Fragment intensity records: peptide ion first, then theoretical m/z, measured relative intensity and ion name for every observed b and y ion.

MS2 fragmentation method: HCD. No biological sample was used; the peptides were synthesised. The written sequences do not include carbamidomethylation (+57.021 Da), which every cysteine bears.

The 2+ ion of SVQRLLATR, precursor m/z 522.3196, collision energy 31
175.119:999 (y1)
187.108:310 (b2)
276.167:130 (y2)
315.166:100 (b3)
347.204:320 (y3)
365.240:80 (y6^2)
384.740:20 (b7^2)
429.269:140 (y7^2)
460.288:410 (y4)
471.267:260 (b4)
478.804:10 (y8^2)
573.372:579 (y5)
584.352:130 (b5)
697.436:320 (b6)
768.473:460 (b7)
869.520:549 (b8)

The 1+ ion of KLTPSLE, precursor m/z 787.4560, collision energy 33
148.060:50 (y1)
242.186:100 (b2)
261.145:220 (y2)
343.234:310 (b3)
348.177:90 (y3)
440.287:10 (b4)
445.229:999 (y4)
527.319:40 (b5)
546.277:350 (y5)
640.403:130 (b6)
659.361:10 (y6)

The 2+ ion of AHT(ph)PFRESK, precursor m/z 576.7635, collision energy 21
147.113:80 (y1)
209.103:999 (b2)
234.145:320 (y2)
363.187:110 (y3)
390.117:789 (b3)
472.716:100 (y7^2)
503.711:90 (b8^2)
541.245:190 (y8^2)
763.410:979 (y6)
790.340:70 (b6)
919.382:280 (b7)
944.424:619 (y7)

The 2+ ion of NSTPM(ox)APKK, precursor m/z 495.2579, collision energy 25
147.113:60 (y1)
202.082:350 (b2)
303.130:100 (b3)
344.197:110 (y6^2)
372.261:60 (y3)
394.720:150 (y7^2)
438.236:140 (y8^2)
443.298:40 (y4)
590.333:10 (y5)
618.255:20 (b6)
687.386:999 (y6)
788.433:310 (y7)
843.403:10 (b8)
875.466:40 (y8)

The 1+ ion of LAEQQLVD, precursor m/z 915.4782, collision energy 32
185.128:370 (b2)
314.171:350 (b3)
442.230:619 (b4)
570.288:999 (b5)
683.372:490 (b6)

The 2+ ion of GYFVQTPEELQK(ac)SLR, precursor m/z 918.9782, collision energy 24
175.119:20 (y1)
221.092:40 (b2)
288.203:10 (y2)
368.160:320 (b3)
375.235:40 (y3)
467.229:140 (b4)
545.341:40 (y4)
571.314:60 (y9^2)
595.287:50 (b5)
621.838:30 (y10^2)
673.399:50 (y5)
685.867:50 (y11^2)
696.335:190 (b6)
735.402:30 (y12^2)
786.483:50 (y6)
808.936:40 (y13^2)
915.526:30 (y7)
1044.568:20 (y8)
1141.621:999 (y9)
1164.557:10 (b10)
1242.669:440 (y10)
1370.727:260 (y11)
1462.721:10 (b12)
1469.796:30 (y12)

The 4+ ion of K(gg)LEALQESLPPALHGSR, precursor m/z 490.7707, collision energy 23
278.824:60 (y8^3)
335.200:20 (b5^2)
356.229:20 (b2)
369.206:60 (y7^2)
399.229:60 (b6^2)
417.733:999 (y8^2)
431.230:30 (y12^3)
456.231:20 (y4)
463.751:50 (b7^2)
474.275:70 (y9^2)
485.272:30 (b3)
507.267:30 (b8^2)
517.791:110 (y10^2)
556.309:140 (b4)
573.313:60 (y16^3)
582.312:170 (y11^2)
646.341:20 (y12^2)
669.393:210 (b5)
737.405:70 (y7)
738.402:30 (y14^2)
797.452:70 (b6)
834.458:70 (y8)
926.494:10 (b7)
1013.526:20 (b8)

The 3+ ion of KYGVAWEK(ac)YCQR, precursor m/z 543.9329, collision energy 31
175.119:100 (y1)
232.108:20 (y3^2)
292.166:20 (b2)
303.178:120 (y2)
313.639:80 (y4^2)
349.187:10 (b3)
353.190:20 (b6^2)
398.692:110 (y5^2)
448.255:90 (b4)
463.208:549 (y3)
502.764:20 (b8^2)
519.293:250 (b5)
556.253:20 (y7^2)
626.271:999 (y4)
705.372:200 (b6)
796.377:519 (y5)
834.414:130 (b7)
925.420:240 (y6)
1004.520:60 (b8)
1111.499:20 (y7)

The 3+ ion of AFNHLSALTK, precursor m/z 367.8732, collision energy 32
147.113:759 (y1)
219.113:80 (b2)
235.611:20 (b4^2)
248.160:999 (y2)
333.156:10 (b3)
361.245:210 (y3)
371.188:40 (b7^2)
385.232:619 (y7^2)
432.282:190 (y4)
442.253:220 (y8^2)
470.215:80 (b4)
515.788:90 (y9^2)
519.314:619 (y5)
583.299:40 (b5)
632.398:619 (y6)
670.331:160 (b6)
741.368:20 (b7)
769.457:180 (y7)
883.500:20 (y8)

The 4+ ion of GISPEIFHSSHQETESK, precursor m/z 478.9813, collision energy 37
147.113:599 (y1)
171.113:709 (b2)
234.145:999 (y2)
258.145:160 (b3)
363.187:130 (y3)
429.701:120 (y7^2)
464.235:270 (y4)
477.228:60 (y12^3)
516.733:110 (y9^2)
520.243:60 (y13^3)
552.594:100 (y14^3)
585.263:390 (y10^2)
593.278:230 (y5)
658.797:290 (y11^2)
715.339:270 (y12^2)
721.336:220 (y6)
779.860:170 (y13^2)
840.387:40 (b15^2)
858.395:110 (y7)
928.445:40 (y16^2)
945.427:160 (y8)
1032.459:410 (y9)
1169.518:100 (y10)
1316.587:40 (y11)

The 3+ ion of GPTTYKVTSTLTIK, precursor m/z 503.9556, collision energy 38
147.113:999 (y1)
155.081:839 (b2)
256.129:190 (b3)
260.197:480 (y2)
288.192:10 (y5^2)
357.177:30 (b4)
361.245:589 (y3)
382.232:20 (y7^2)
468.245:170 (b9^2)
474.329:230 (y4)
495.813:210 (y9^2)
577.345:80 (y10^2)
627.869:60 (y11^2)
648.335:20 (b6)
662.408:420 (y6)
678.393:120 (y12^2)
747.404:40 (b7)
763.456:699 (y7)
848.451:10 (b8)
862.524:509 (y8)
990.619:160 (y9)
1153.683:50 (y10)

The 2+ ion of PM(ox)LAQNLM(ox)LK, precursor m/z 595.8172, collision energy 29
147.113:200 (y1)
245.095:999 (b2)
260.197:160 (y2)
358.180:330 (b3)
407.232:130 (y3)
429.217:120 (b4)
520.316:90 (y4)
547.291:120 (y9^2)
557.275:50 (b5)
634.359:170 (y5)
671.318:120 (b6)
762.418:240 (y6)
784.402:90 (b7)
833.455:569 (y7)
931.438:70 (b8)
946.539:729 (y8)
1044.522:30 (b9)
1093.574:120 (y9)

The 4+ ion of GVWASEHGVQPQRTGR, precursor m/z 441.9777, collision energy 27
157.097:100 (b2)
343.176:20 (b3)
357.704:30 (y6^2)
379.207:100 (y10^3)
421.733:20 (y7^2)
422.222:20 (y11^3)
451.232:230 (y12^3)
471.267:30 (y8^2)
474.911:539 (y13^3)
499.778:220 (y9^2)
530.931:60 (b15^3)
536.938:999 (y14^3)
568.308:200 (y10^2)
632.829:50 (y11^2)
676.345:350 (y12^2)
711.863:170 (y13^2)

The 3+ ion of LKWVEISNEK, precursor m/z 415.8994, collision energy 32
147.113:260 (y1)
239.119:20 (y4^2)
242.186:130 (b2)
276.155:170 (y2)
295.661:20 (y5^2)
390.198:190 (y3)
428.266:140 (b3)
477.230:999 (y4)
527.334:100 (b4)
566.803:50 (y9^2)
590.314:370 (y5)
656.377:110 (b5)
719.357:100 (y6)
818.425:80 (y7)
1004.505:50 (y8)